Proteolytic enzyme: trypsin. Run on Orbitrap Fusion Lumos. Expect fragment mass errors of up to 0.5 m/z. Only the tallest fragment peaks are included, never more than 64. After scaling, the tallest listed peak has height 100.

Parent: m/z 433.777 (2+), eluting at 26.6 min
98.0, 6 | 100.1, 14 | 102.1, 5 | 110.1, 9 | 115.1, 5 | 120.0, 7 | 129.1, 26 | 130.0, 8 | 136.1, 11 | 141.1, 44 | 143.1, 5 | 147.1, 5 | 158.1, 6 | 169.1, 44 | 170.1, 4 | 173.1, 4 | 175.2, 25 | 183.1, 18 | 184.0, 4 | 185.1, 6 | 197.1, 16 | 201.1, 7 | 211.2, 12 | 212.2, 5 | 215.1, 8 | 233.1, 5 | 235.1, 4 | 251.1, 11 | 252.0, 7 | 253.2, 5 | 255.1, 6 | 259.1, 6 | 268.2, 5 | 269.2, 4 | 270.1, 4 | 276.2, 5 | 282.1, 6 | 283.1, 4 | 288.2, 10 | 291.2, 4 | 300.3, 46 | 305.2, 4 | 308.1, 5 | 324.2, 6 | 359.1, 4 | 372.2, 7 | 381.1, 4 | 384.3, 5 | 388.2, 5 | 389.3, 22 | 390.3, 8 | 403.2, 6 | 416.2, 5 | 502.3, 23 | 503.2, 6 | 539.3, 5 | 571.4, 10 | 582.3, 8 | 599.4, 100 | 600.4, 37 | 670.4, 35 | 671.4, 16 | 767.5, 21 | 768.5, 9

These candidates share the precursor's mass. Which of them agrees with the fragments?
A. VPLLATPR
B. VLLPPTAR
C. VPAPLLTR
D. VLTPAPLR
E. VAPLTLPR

Select C (VPAPLLTR).

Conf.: firm
Peak annotations:
- y1-NH3, 158.1
- a2, 169.1
- y1, 175.2
- b2, 197.1
- y2-NH3, 259.1
- b3, 268.2
- y2, 276.2
- y5²⁺, 300.3
- y7²⁺, 384.3
- y3, 389.3
- y4, 502.3
- y4 M+1, 503.2
- y5-NH3, 582.3
- y5, 599.4
- y5 M+1, 600.4
- y6, 670.4
- y6 M+1, 671.4
- y7, 767.5
- y7 M+1, 768.5